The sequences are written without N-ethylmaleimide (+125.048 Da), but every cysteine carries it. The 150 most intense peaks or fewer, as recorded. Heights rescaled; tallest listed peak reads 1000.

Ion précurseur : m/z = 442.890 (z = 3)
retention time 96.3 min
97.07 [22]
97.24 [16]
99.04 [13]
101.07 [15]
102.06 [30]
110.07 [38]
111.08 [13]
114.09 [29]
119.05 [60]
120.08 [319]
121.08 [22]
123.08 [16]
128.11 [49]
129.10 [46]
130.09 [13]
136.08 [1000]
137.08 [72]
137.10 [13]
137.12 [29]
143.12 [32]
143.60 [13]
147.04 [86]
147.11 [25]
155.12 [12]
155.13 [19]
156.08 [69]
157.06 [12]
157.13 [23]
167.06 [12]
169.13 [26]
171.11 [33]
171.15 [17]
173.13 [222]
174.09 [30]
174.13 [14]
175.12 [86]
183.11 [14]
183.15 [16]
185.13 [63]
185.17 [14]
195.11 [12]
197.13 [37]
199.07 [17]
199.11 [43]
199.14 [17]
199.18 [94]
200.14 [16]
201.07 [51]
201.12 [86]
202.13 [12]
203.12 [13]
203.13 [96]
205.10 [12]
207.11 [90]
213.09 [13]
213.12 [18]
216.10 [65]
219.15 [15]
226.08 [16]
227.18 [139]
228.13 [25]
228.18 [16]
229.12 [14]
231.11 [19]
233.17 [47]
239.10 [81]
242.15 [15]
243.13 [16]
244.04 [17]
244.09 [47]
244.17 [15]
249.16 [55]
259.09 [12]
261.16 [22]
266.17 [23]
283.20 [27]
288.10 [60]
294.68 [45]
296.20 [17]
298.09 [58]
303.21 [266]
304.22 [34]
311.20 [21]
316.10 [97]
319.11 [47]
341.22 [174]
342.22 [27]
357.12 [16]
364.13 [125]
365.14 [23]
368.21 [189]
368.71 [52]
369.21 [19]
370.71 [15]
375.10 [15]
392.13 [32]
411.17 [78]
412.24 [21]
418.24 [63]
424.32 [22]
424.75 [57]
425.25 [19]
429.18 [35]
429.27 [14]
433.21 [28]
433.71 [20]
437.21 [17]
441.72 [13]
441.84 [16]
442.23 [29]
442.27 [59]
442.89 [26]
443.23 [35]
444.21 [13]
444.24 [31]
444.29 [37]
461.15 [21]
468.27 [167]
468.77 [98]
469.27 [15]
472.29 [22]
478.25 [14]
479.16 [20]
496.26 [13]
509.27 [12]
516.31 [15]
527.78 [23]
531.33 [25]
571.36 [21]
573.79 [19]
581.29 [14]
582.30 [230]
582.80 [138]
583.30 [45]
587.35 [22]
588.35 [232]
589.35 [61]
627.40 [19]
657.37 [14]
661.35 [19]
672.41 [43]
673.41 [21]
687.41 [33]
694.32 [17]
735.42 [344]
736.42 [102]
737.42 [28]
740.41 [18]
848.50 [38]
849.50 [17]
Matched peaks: 175.12 is y1 | 303.21 is y2 | 418.24 is y3 | 531.33 is y4 | 266.17 is y4²⁺ | 588.35 is y5 | 294.68 is y5²⁺ | 735.42 is y6 | 368.21 is y6²⁺ | 848.50 is y7 | 424.75 is y7²⁺ | 468.27 is y8²⁺ | 582.30 is y9²⁺ | 392.13 is b2 | 479.16 is b3 | 143.60 is y2-NH3²⁺ | 461.15 is b3-H2O | 364.13 is a2 | 437.21 is precursor-NH3³⁺ | 442.89 is precursor³⁺ | 143.12 is GL-CO internal | 171.11 is GL internal | 173.13 is SI-CO internal | 183.11 is SI-H2O internal | 201.12 is SI internal | 205.10 is FG internal | 229.12 is LD internal | 233.17 is IF-CO internal | 261.16 is IF internal | 288.10 is CS-CO internal | 298.09 is CS-H2O internal | 316.10 is CS internal | 411.17 is CSI-H2O internal | 429.18 is CSI internal | 433.21 is FGLD internal | 120.08 is immonium F | 136.08 is immonium Y | 121.08 is immonium F isotope | 137.08 is immonium Y isotope | 174.13 is SI-CO internal isotope | 202.13 is SI internal isotope | 304.22 is y2 isotope | 365.14 is a2 isotope | 368.71 is y6²⁺ isotope | 369.21 is y6²⁺ 2nd isotope | 425.25 is y7²⁺ isotope | 443.23 is precursor³⁺ isotope | 468.77 is y8²⁺ isotope | 469.27 is y8²⁺ 2nd isotope | 582.80 is y9²⁺ isotope | 583.30 is y9²⁺ 2nd isotope | 589.35 is y5 isotope | 736.42 is y6 isotope | 737.42 is y6 2nd isotope | 849.50 is y7 isotope
Possible peptides: {"YCSIFGLDKR": "99%"}
PTMs: only the fixed ones | Theoretical neutral mass: 1325.6438 Da | Share of listed intensity explained: 63% | Bonds covered: 9 of 9 | Observed mass: 1325.648 Da | Stretches of unproven order: none

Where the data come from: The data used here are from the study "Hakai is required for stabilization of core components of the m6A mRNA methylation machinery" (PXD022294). The sample is from Drosophila melanogaster. Conditions of this sample: strain: S2R+; material: cells; silac mix: Hakai knockdown (heavy) vs lacZ control knockdown (light), forward. The proteins underwent trypsin digestion. Mass spectrometer Q Exactive Plus, fragmentation HCD.